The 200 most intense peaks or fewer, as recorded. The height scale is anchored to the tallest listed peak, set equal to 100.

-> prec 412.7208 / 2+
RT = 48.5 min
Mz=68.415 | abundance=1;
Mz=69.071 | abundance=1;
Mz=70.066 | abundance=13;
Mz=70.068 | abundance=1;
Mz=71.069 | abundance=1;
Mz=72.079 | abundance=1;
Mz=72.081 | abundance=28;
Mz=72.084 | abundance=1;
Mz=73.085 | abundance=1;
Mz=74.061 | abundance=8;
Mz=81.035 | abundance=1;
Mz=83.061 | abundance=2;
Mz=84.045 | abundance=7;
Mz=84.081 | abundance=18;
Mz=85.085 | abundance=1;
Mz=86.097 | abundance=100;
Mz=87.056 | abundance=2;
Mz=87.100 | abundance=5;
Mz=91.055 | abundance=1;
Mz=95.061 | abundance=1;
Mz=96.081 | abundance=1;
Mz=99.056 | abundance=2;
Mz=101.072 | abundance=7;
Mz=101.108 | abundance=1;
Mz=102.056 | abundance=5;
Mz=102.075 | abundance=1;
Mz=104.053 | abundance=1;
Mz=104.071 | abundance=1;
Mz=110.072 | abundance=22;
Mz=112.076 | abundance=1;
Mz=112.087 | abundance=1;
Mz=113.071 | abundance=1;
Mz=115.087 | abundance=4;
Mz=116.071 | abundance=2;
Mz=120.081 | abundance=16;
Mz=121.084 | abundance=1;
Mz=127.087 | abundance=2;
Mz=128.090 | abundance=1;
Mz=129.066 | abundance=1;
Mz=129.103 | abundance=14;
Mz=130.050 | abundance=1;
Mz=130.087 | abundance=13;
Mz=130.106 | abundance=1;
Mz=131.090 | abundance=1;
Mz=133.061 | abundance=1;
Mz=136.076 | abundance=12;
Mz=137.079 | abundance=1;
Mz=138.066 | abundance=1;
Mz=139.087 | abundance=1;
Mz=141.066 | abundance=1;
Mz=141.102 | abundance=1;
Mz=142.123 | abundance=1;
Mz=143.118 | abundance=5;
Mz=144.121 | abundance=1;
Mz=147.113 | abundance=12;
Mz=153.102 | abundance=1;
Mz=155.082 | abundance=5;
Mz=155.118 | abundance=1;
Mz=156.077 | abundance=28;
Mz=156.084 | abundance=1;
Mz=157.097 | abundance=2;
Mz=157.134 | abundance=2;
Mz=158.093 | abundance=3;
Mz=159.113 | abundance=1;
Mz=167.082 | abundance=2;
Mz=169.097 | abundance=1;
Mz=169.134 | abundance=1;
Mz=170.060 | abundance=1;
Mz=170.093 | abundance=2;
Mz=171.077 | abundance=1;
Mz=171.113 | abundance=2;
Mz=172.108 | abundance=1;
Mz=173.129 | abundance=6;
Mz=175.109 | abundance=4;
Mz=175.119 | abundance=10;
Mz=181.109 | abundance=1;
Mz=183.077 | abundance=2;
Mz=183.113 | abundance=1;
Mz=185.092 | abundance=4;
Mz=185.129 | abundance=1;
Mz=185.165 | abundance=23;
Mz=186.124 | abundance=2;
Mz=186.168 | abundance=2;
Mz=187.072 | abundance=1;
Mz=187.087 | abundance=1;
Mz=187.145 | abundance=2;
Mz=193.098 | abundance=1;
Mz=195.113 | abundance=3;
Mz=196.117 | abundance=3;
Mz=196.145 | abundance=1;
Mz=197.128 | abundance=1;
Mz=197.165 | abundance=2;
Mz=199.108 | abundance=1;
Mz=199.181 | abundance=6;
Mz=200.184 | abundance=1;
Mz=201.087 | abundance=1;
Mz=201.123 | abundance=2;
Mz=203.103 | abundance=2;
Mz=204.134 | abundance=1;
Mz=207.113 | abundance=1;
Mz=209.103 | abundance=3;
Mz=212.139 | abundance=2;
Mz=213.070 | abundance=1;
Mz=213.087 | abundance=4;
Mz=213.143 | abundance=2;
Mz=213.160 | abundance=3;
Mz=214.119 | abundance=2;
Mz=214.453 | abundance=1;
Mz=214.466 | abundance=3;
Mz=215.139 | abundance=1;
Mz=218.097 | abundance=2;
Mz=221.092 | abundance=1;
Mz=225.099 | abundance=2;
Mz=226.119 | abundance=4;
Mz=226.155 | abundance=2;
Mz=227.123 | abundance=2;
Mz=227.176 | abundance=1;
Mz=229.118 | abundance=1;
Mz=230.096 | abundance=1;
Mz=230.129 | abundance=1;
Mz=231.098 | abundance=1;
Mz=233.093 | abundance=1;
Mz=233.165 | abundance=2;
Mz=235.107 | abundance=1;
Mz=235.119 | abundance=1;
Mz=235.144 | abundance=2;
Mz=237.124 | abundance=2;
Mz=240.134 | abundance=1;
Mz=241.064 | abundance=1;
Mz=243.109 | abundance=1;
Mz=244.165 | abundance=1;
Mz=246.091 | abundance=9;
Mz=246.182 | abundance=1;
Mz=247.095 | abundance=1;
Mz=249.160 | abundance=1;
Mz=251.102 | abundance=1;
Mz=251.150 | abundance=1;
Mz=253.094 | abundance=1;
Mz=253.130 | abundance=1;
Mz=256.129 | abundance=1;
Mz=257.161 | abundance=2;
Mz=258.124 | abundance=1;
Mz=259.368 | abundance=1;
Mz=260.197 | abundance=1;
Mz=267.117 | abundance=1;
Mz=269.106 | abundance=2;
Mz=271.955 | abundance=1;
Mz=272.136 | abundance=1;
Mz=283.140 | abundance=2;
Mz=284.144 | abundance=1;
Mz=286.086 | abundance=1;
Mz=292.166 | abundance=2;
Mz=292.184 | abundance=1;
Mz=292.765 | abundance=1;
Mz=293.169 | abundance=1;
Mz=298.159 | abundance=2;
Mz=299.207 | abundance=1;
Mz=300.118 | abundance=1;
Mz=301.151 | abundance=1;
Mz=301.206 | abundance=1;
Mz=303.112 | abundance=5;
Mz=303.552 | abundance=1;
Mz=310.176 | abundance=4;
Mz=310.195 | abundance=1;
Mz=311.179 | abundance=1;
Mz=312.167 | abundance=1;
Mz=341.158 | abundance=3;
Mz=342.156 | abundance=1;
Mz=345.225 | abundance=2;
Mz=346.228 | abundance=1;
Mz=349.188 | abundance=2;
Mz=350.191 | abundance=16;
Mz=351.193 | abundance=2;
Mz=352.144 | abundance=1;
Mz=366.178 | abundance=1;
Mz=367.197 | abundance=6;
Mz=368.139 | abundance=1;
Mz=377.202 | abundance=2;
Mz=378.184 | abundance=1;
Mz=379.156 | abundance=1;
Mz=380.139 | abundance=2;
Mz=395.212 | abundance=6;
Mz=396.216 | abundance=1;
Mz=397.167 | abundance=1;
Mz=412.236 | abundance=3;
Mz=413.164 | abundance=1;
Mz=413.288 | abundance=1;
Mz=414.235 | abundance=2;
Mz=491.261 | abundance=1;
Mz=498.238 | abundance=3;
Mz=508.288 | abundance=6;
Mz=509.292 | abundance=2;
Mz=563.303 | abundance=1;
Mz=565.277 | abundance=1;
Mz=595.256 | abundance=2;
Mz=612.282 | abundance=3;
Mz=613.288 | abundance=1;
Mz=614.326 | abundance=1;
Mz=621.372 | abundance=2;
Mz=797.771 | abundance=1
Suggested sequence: LVNMGYK
Certainty: probable
PTMs: none | Elemental formula: C37H61N9O10S | Mass error: +1.0 ppm | Share of listed intensity explained: 41% | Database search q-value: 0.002 | Protein: Transcription-repair-coupling factor (mfd, Q99WA0) | Position in protein: 155-161 | Organism: Staphylococcus aureus
Explained peaks:
72.081 imm. V
73.085 imm. V iso1
84.081 imm. K-NH3
85.085 imm. K-NH3 iso1
86.097 imm. L/I
87.056 imm. N
87.100 imm. L/I iso1
101.108 imm. K
104.053 imm. M
129.103 y1-H2O
130.087 y1-NH3
130.106 y1-H2O iso1
131.090 y1-NH3 iso1
136.076 imm. Y
137.079 imm. Y iso1
147.113 y1
185.165 a2
186.168 a2 iso1
213.160 b2
292.166 y2-H2O
299.207 a3
303.112 int. NMG
310.176 y2
311.179 y2 iso1
349.188 y3-H2O
367.197 y3
498.238 y4
595.256 y5-NH3
612.282 y5
613.288 y5 iso1

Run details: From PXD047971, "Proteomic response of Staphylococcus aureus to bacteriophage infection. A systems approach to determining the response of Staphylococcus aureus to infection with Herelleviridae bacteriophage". Derived from Staphylococcus aureus. Sample conditions: strain: SA191REV (sequence type 239); material: cells; medium: LB. Cleavage enzyme: trypsin. Run on Q Exactive HF.